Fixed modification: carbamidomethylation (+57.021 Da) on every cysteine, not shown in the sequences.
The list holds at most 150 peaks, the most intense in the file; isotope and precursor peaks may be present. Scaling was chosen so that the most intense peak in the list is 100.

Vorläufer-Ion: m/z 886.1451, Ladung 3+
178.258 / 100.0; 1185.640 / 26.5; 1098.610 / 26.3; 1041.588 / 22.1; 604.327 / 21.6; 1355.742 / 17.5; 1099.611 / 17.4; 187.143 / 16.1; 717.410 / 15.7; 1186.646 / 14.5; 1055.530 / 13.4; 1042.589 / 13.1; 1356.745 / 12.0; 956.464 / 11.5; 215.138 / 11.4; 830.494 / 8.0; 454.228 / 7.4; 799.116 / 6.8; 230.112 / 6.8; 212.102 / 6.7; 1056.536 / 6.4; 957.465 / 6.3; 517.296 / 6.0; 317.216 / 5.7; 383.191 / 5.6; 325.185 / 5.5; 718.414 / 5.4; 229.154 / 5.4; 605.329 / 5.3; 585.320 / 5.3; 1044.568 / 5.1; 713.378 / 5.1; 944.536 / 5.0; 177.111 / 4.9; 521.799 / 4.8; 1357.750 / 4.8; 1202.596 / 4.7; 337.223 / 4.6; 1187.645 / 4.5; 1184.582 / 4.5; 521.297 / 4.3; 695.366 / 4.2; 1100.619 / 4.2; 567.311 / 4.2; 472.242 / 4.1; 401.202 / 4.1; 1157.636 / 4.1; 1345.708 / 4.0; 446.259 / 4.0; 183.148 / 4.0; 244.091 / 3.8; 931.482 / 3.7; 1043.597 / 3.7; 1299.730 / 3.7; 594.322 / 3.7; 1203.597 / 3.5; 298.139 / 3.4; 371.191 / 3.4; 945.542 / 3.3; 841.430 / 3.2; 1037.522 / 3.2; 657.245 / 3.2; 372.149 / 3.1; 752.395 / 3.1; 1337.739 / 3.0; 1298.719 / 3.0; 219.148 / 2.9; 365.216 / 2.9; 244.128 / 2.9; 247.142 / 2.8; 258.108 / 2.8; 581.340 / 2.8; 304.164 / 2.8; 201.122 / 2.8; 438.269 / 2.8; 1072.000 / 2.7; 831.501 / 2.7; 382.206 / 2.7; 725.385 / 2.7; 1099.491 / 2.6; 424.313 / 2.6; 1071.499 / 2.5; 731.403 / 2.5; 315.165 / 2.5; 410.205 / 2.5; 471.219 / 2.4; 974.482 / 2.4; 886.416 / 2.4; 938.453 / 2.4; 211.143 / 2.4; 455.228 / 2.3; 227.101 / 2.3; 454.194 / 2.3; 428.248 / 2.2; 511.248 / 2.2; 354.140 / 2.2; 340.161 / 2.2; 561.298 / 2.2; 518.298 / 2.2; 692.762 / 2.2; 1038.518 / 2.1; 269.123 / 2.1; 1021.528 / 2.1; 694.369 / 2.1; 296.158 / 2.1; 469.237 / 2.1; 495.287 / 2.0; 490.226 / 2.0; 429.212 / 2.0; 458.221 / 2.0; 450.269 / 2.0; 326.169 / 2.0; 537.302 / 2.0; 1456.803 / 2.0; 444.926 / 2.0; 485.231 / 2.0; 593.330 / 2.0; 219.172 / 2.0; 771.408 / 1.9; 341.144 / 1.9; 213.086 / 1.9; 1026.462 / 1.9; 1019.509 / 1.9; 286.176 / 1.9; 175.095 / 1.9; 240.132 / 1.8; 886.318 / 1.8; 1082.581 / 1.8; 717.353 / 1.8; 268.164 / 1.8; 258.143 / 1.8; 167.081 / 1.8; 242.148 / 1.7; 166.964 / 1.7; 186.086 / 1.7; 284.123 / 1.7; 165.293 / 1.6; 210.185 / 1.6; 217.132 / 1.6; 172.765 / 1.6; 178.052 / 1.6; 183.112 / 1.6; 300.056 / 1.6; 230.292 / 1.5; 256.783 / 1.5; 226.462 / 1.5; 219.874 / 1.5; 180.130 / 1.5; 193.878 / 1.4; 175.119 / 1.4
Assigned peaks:
m/z 1185.640: y12
m/z 1098.610: y11
m/z 1041.588: y10
m/z 604.327: y6
m/z 1355.742: y14
m/z 1099.611: y11 13C
m/z 187.143: a2
m/z 717.410: y7
m/z 1186.646: y12 13C
m/z 1055.530: b11
m/z 1042.589: y10 13C
m/z 1356.745: y14 13C
m/z 956.464: b10
m/z 215.138: b2
m/z 830.494: y8
m/z 454.228: b5-H2O
m/z 212.102: int PN
m/z 1056.536: b11 13C
m/z 957.465: b10 13C
m/z 517.296: y5
m/z 317.216: y3
m/z 383.191: b4-H2O
m/z 325.185: int PNL
m/z 718.414: y7 13C
m/z 605.329: y6 13C
m/z 585.320: b6
m/z 713.378: b7
m/z 944.536: y9
m/z 521.799: y10++ 13C
m/z 1357.750: y14 13C2
m/z 1202.596: b12
m/z 1187.645: y12 13C2
m/z 1184.582: b12-H2O
m/z 521.297: y10++
m/z 695.366: b7-H2O
m/z 1100.619: y11 13C2
m/z 567.311: b6-H2O
m/z 472.242: b5
m/z 401.202: b4
m/z 446.259: y4
m/z 244.091: int GAD
m/z 1043.597: y10 13C2
m/z 1299.730: y13 13C
m/z 1203.597: b12 13C
m/z 371.191: int LADA
m/z 945.542: y9 13C
m/z 841.430: b9
m/z 1037.522: b11-H2O
m/z 372.149: int QGAD
m/z 752.395: b8-H2O
m/z 1337.739: y14-H2O
m/z 1298.719: y13
m/z 219.148: int VF-CO
m/z 247.142: int VF
m/z 258.108: int ADA
m/z 304.164: int FVG
m/z 201.122: int LS
m/z 438.269: int PNLL
m/z 831.501: y8 13C
m/z 382.206: int GPNL
m/z 315.165: int GLSG
m/z 938.453: b10-H2O
m/z 455.228: b5-H2O 13C
m/z 428.248: y4-H2O
m/z 518.298: y5 13C
m/z 1038.518: b11-H2O 13C
m/z 269.123: int GPN
m/z 593.330: y12++
m/z 286.176: b3
m/z 240.132: int GLS-H2O
m/z 268.164: b3-H2O
m/z 258.143: int GLS
m/z 242.148: int LQ
m/z 186.086: int QG
m/z 183.112: int LS-H2O
Peptide candidates:
1) TLADALQGADVFVGLSGPNLLSAEGLK, confident, 99%
Chemical formula: C118H194N30O39
Precursor error: +0.6 ppm
Bonds covered: 22 of 26
Measured neutral mass: 2655.413 Da

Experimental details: Proteolytic enzyme: trypsin. For these measurements the instrument was Orbitrap Fusion Lumos and fragmentation was done by HCD.